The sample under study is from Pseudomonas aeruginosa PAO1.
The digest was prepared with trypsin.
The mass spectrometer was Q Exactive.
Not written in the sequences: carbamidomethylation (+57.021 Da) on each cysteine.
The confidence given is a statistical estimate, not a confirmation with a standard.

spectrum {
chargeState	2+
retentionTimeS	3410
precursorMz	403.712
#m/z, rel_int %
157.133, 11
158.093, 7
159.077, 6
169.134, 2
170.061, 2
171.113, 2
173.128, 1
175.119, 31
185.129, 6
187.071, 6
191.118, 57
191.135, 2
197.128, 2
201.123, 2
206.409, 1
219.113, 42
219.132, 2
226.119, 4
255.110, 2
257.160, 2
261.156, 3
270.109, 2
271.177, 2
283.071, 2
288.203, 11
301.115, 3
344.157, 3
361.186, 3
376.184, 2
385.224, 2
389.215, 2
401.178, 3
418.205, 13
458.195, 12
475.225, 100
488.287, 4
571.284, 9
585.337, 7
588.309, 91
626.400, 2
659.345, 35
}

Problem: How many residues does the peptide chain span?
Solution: Residues: 8.

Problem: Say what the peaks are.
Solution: 175.119 (y1), 361.186 (y3), 418.205 (y4), 475.225 (y5), 588.309 (y6), 659.345 (y7), 219.113 (b2), 389.215 (b4), 158.093 (y1-NH3), 344.157 (y3-NH3), 401.178 (y4-NH3), 458.195 (y5-NH3), 571.284 (y6-NH3), 191.118 (a2), 157.133 (int AL-CO), 159.077 (int GE-CO), 171.113 (int LG), 185.129 (int AL), 187.071 (int GE), 301.115 (int GGGE)

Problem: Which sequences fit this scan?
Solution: FALGGGER
Posterior probability: 99%

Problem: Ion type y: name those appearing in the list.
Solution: y1, y3, y4, y5, y6 and y7.

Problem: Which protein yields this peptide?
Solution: Esterase EstA (estA, O33407), residues 472 to 479.